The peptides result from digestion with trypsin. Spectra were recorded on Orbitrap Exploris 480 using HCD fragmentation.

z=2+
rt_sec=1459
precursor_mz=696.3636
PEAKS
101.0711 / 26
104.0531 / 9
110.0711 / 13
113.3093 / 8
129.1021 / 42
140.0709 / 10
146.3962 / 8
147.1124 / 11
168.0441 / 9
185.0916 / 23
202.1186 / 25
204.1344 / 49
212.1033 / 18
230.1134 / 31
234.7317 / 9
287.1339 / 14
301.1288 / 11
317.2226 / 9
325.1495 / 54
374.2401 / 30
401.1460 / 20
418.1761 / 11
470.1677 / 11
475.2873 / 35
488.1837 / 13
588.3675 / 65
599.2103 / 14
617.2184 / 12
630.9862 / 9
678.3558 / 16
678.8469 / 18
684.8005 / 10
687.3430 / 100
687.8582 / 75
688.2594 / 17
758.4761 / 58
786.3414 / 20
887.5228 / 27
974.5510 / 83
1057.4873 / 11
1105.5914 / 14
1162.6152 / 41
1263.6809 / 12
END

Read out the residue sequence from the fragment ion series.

The precursor's neutral mass is 1390.713 Da, given m/z 696.3636 and charge 2+.

y ions in order from the C-terminus, measured from water plus a proton (19.018):
y1 147.1124: +128.0946 = K
y2 204.1344: +57.0220 = G
y3 317.2226: +113.0882 = L/I
y4 374.2401: +57.0175 = G
y5 475.2873: +101.0472 = T
y6 588.3675: +113.0802 = L/I
y8 758.4761: +170.1086 = a gap, perhaps A + V, or G + L/I
y9 887.5228: +129.0467 = E
y10 974.5510: +87.0282 = S
y11 1105.5914: +131.0404 = M
y12 1162.6152: +57.0238 = G
The whole peptide (MH+) lies 229.10 above the last y ion, matching a gap, perhaps Q + T

From a start of one proton (1.007), the b ions read from the N-terminal end:
b2 230.1134: +229.1061 = a gap, perhaps Q + T
b3 287.1339: +57.0205 = G
b4 418.1761: +131.0422 = M

Combined: (229.1061 Da)GMSE(170.1086 Da)LTGLGK. These steps give only the mass of each gap. L is written for L/I.

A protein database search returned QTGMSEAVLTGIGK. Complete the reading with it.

The gap of 229.1061 is QT, calculated 229.106.
The gap of 170.1086 is AV, calculated 170.106.
Total: 1390.713 Da calculated, 1390.713 Da from the precursor.

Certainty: 99%
What each peak is: y10 974.5510, parent-NH3++ 687.8582, y6 588.3675, y8 758.4761, y2 204.1344, y1-H2O 129.1021, y12 1162.6152, y5 475.2873, b2 230.1134, y4 374.2401, y9 887.5228, a1 101.0711, a2 202.1186, b8-H2O 786.3414, b4-NH3 401.1460, b2-H2O 212.1033, b7-NH3 688.2594, b3 287.1339, y11 1105.5914, b5-NH3 488.1837, b6-NH3 617.2184, b4 418.1761, b11-H2O 1057.4873, y1 147.1124, y3 317.2226, imm M 104.0531